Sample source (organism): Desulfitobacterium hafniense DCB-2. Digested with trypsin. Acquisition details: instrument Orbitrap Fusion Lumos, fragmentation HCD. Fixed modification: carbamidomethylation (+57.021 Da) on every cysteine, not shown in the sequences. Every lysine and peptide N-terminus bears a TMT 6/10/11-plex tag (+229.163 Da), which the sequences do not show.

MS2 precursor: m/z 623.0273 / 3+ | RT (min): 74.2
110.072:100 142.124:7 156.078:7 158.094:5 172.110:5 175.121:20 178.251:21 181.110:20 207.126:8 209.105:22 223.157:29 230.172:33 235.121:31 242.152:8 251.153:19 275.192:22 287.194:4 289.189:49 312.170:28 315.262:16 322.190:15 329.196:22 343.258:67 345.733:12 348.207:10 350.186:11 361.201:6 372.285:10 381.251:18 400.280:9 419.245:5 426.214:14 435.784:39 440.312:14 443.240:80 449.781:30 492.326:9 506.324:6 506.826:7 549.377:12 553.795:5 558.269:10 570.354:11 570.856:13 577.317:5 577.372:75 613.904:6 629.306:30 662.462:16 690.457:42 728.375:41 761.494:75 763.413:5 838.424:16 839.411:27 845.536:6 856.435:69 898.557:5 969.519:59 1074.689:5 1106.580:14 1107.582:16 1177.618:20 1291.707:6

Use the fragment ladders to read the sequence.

With m/z 623.0273 and charge 3+, the precursor has a neutral mass of 1866.060 Da.

Series: y; read from: C-terminus; start: water plus a proton (19.018):
y1 175.121: +156.103 = R
y3 329.196: +154.075 = a gap consistent with G + P
y4 443.240: +114.044 = N
y5 558.269: +115.029 = D
y6 629.306: +71.037 = A
y7 728.375: +99.069 = V
y8 856.435: +128.060 = Q
y9 969.519: +113.084 = L/I
y10 1106.580: +137.061 = H
y11 1177.618: +71.038 = A
From the final y ion to the full peptide (MH+): 689.45 = residues left unassigned

Series: b; read from: N-terminus; start: a proton (1.007):
b1 343.258: +342.251 = L/I with the terminal +229.16
b2 440.312: +97.054 = P
b3 577.372: +137.060 = H
b4 690.457: +113.085 = L/I
b5 761.494: +71.037 = A
b6 898.557: +137.063 = H

These singly charged ions give only part of the sequence: LPHLAHLQVADN{154.075}R. Any L could be I.

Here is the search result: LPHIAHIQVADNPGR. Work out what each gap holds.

- PG: calculated 154.074, observed 154.075
The peptide's calculated mass is 1866.043 Da.

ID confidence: 99%
Annotation: 175.121 (y1); 329.196 (y3); 443.240 (y4); 558.269 (y5); 629.306 (y6); 728.375 (y7); 856.435 (y8); 969.519 (y9); 1106.580 (y10); 553.795 (y10^2); 1177.618 (y11); 343.258 (b1); 440.312 (b2); 577.372 (b3); 289.189 (b3^2); 690.457 (b4); 345.733 (b4^2); 761.494 (b5); 381.251 (b5^2); 898.557 (b6); 449.781 (b6^2); 506.324 (b7^2); 570.354 (b8^2); 158.094 (y1-NH3); 312.170 (y3-NH3); 426.214 (y4-NH3); 838.424 (y8-H2O); 839.411 (y8-NH3); 315.262 (a1); 549.377 (a3); 662.462 (a4); 181.110 (int AH-CO); 207.126 (int PH-CO); 209.105 (int AH); 223.157 (int HI-CO); 235.121 (int PH); 242.152 (int IQ); 251.153 (int HI); 322.190 (int HIA); 348.207 (int PHI); 419.245 (int PHIA); 110.072 (imm H); 230.172 (tag ion); 506.826 (b7^2+i); 570.856 (b8^2+i); 1107.582 (y10+i)